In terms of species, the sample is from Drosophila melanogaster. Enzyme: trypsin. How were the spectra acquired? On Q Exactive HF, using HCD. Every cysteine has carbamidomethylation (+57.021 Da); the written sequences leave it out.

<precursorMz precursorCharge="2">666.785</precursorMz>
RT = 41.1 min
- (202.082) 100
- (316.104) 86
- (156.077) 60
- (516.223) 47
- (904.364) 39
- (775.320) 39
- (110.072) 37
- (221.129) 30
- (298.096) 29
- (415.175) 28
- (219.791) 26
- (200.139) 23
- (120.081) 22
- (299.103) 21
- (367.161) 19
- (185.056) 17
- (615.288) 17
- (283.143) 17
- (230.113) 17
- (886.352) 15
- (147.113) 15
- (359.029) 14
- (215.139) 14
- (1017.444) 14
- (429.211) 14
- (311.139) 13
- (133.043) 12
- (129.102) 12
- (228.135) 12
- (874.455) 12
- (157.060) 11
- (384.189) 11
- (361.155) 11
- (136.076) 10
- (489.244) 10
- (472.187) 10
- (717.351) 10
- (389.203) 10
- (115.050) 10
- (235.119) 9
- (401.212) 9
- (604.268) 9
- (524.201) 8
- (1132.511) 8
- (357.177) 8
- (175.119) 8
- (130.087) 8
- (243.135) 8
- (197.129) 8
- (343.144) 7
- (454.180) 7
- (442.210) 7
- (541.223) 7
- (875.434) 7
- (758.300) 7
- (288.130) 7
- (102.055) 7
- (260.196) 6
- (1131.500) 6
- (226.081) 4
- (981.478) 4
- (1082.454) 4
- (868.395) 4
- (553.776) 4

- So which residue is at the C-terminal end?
  Histidine (H)

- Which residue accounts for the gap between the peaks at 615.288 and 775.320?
  Observed difference: 160.032. Matching residue: cysteine (C) with carbamidomethylation. Residue mass: 160.031.

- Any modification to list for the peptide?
  Modifications to report: none.

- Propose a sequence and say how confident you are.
  SNNLECVTVCH
Conf.: 99%
Runners-up: none

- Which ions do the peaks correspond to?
  immonium E 102.055
immonium H 110.072
immonium C(cam) 133.043
y1 156.077
b2-NH3 185.056
NL-CO internal 200.139
b2 202.082
LE-CO internal 215.139
NL internal 228.135
LE internal 243.135
a3 288.130
y2-H2O 298.096
b3-NH3 299.103
y2 316.104
CVT-H2O internal 343.144
NLE internal 357.177
CVT internal 361.155
a4 401.212
y3 415.175
b4 429.211
y4 516.223
b5-NH3 541.223
y5 615.288
y6 775.320
y7-H2O 886.352
y7 904.364
y8 1017.444
y9 1131.500
y9 iso1 1132.511

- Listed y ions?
  y1, y2, y3, y4, y5, y6, y7, y8 and y9.

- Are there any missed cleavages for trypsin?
  None.

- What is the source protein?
  GM14349p (anon-WO0153538.36, Q9VAC1), residues 86 to 96.

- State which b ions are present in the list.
  b2 and b4.